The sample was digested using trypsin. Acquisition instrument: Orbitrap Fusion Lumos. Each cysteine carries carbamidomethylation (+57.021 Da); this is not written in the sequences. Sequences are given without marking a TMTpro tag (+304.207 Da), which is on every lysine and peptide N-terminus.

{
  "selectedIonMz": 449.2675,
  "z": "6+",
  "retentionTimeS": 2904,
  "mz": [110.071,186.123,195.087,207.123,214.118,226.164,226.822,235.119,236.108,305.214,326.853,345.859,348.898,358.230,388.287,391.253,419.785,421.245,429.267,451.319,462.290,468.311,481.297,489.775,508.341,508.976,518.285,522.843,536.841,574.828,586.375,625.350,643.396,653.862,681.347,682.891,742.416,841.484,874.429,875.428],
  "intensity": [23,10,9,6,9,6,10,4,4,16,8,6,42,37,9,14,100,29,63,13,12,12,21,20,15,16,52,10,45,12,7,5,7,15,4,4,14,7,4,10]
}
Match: TKPHVNVGTIGHVD[-18.0106]HGK
Reliability: probable, 90%
Mass error: +0.6 ppm
Matched intensity: 84%
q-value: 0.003
Neutral mass: 2689.561 Da
Order not shown by the fragments: T1-K2, D14-H15
Fragment assignments: 110.071 is H immonium, 186.123 is int VN-CO, 195.087 is int GH, 207.123 is int PH-CO, 214.118 is int VN, 226.164 is y1++, 235.119 is int PH, 305.214 is tag ion, 326.853 is y6+++, 345.859 is y7+++, 358.230 is b4+++, 391.253 is b5+++, 419.785 is b2++, 421.245 is y5++, 429.267 is b6+++, 451.319 is y1+, 462.290 is b7+++, 468.311 is b3++, 481.297 is b8+++, 489.775 is y6++, 508.341 is y2+, 518.285 is y7++, 536.841 is b4++, 574.828 is y8++, 586.375 is b5++, 625.350 is y9++, 643.396 is b6++, 653.862 is y10++, 742.416 is y4+, 841.484 is y5+